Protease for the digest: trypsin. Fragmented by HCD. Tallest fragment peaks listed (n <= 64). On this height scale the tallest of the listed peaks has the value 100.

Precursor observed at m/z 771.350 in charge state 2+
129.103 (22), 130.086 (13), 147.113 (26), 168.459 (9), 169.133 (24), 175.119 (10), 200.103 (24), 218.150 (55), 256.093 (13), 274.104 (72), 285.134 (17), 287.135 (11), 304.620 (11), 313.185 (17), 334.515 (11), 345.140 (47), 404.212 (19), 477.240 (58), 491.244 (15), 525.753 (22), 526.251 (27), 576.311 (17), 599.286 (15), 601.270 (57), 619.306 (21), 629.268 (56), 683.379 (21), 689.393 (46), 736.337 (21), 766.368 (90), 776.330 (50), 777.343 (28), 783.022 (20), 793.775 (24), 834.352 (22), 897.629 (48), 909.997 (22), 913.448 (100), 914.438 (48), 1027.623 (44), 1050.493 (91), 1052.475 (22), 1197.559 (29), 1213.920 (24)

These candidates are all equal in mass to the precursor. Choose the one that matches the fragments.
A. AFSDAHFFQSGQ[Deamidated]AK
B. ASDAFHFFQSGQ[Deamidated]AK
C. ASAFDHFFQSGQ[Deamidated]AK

Which one? B, ASDAFHFFQSGQ[Deamidated]AK.

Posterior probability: 99%
Peaks accounted for: 129.103 = y1-H2O, 130.086 = y1-NH3, 147.113 = y1, 218.150 = y2, 256.093 = b3-H2O, 274.104 = b3, 285.134 = int. FH, 345.140 = b4, 404.212 = y4, 491.244 = y5, 525.753 = y9^2, 526.251 = y9^2 isotope, 599.286 = y10^2, 601.270 = a6, 619.306 = y6, 629.268 = b6, 766.368 = y7, 776.330 = b7, 913.448 = y8, 1050.493 = y9, 1197.559 = y10